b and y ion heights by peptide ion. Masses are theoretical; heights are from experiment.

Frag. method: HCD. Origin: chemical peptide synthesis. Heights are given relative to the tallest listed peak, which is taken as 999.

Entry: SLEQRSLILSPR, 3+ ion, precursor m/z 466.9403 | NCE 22
[175.119:7] y1 | [180.106:3] y3++ | [201.123:158] b2 | [236.648:26] y4++ | [272.172:25] y2 | [293.190:40] y5++ | [307.666:10] b5++ | [330.166:14] b3 | [349.732:2] y6++ | [351.182:24] b6++
[359.204:127] y3 | [407.725:55] b7++ | [464.267:44] b8++ | [471.298:28] y8++ | [472.288:327] y4 | [520.809:10] b9++ | [535.327:170] y9++ | [564.325:2] b10++ | [585.372:163] y5 | [599.849:999] y10++
[614.326:25] b5 | [656.391:30] y11++ | [698.456:10] y6 | [701.358:33] b6 | [785.488:5] y7 | [814.442:146] b7 | [927.526:50] b8

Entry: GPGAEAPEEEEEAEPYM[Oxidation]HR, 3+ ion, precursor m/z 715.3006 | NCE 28
[155.081:243] b2 | [175.119:222] y1 | [212.103:255] b3 | [283.140:276] b4 | [312.178:99] y2 | [360.168:335] y5++ | [412.183:157] b5 | [483.220:324] b6 | [622.277:95] y4 | [719.329:999] y5
[831.341:768] y13++ | [848.372:378] y6 | [866.860:563] y14++ | [919.409:313] y7 | [931.381:282] y15++ | [995.410:250] y17++ | [1048.452:177] y8 | [1096.443:153] b11

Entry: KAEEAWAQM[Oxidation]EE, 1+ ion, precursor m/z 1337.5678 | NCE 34
[200.139:83] b2 | [329.182:148] b3 | [424.138:274] y3 | [458.225:210] b4 | [529.262:587] b5 | [552.197:120] y4 | [623.234:96] y5 | [715.341:980] b6 | [786.378:999] b7 | [809.313:160] y6
[880.351:53] y7 | [914.437:603] b8 | [1061.472:88] b9 | [1190.515:69] b10

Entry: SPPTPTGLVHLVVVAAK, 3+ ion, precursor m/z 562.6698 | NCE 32
[147.113:80] y1 | [185.092:309] b2 | [218.150:74] y2 | [244.166:4] y5++ | [282.145:32] b3 | [289.187:83] y3 | [383.193:35] b4 | [388.255:47] y4 | [418.771:66] y8++ | [480.245:9] b5
[487.324:52] y5 | [524.847:7] y10++ | [550.809:5] b11++ | [553.358:64] y11++ | [586.392:98] y6 | [603.882:76] y12++ | [652.408:999] y13++ | [699.476:107] y7 | [702.932:159] y14++ | [751.459:230] y15++
[799.985:7] y16++ | [836.535:164] y8 | [850.467:5] b9 | [935.604:89] y9 | [1048.688:15] y10 | [1105.709:46] y11 | [1206.757:27] y12 | [1303.810:85] y13 | [1404.857:4] y14

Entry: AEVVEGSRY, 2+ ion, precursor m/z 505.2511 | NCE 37
[182.081:61] y1 | [201.087:999] b2 | [300.155:224] b3 | [338.182:20] y2 | [399.224:11] b4 | [425.214:22] y3 | [482.236:535] y4 | [611.278:834] y5 | [710.347:787] y6 | [809.415:485] y7
[938.458:12] y8

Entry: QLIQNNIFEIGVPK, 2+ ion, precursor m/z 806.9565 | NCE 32
[147.113:66] y1 | [242.150:445] b2 | [244.166:999] y2 | [343.234:43] y3 | [355.234:198] b3 | [400.255:183] y4 | [451.771:2] y8++ | [483.293:16] b4 | [513.340:108] y5 | [597.336:6] b5
[629.843:10] y11++ | [642.382:61] y6 | [686.385:7] y12++ | [711.378:12] b6 | [789.451:159] y7 | [824.462:14] b7 | [902.535:48] y8 | [971.531:7] b8 | [1016.578:56] y9 | [1100.573:12] b9
[1130.620:99] y10 | [1213.658:3] b10 | [1258.679:87] y11 | [1270.679:11] b11 | [1369.747:3] b12 | [1371.763:77] y12 | [1484.847:4] y13

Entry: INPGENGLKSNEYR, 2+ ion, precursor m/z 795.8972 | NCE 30
[175.119:35] y1 | [228.134:69] b2 | [338.182:105] y2 | [467.225:8] y3 | [540.775:27] y9++ | [581.268:19] y4 | [605.297:21] y10++ | [633.807:35] y11++ | [668.300:100] y5 | [682.334:999] y12++
[739.355:99] y13++ | [909.479:19] y7 | [966.500:53] y8 | [1080.543:76] y9 | [1209.586:18] y10 | [1266.607:31] y11 | [1363.660:130] y12

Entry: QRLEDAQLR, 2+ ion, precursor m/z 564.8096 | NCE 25
[175.119:256] y1 | [288.203:40] y2 | [487.299:999] y4 | [527.294:62] b4 | [602.326:113] y5 | [642.321:934] b5 | [731.368:57] y6 | [841.416:124] b7 | [844.452:170] y7 | [954.500:159] b8

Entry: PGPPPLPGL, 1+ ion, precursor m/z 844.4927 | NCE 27
[155.081:21] b2 | [252.134:29] b3 | [286.176:38] y3 | [349.187:78] b4 | [399.260:2] y4 | [446.240:19] b5 | [496.313:20] y5 | [559.324:542] b6 | [593.366:219] y6 | [656.377:26] b7
[690.419:999] y7 | [713.398:33] b8 | [747.440:75] y8

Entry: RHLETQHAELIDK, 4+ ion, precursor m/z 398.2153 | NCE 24
[147.113:435] y1 | [147.587:198] b2++ | [204.129:49] b3++ | [262.140:354] y2 | [268.651:158] b4++ | [294.167:712] b2 | [301.491:515] b7+++ | [325.170:399] b8+++ | [344.697:71] y6++ | [368.184:608] b9+++
[375.224:211] y3 | [383.204:183] b6++ | [405.879:87] b10+++ | [407.251:114] b3 | [413.227:166] y7++ | [432.898:88] y11+++ | [451.733:378] b7++ | [481.916:271] b12+++ | [487.252:188] b8++ | [488.308:315] y4
[527.780:392] y9++ | [536.294:68] b4 | [551.773:999] b9++ | [592.301:271] y10++ | [608.315:843] b10++ | [617.350:405] y5 | [637.342:53] b5 | [648.843:72] y11++ | [688.388:310] y6 | [765.400:260] b6
[825.446:100] y7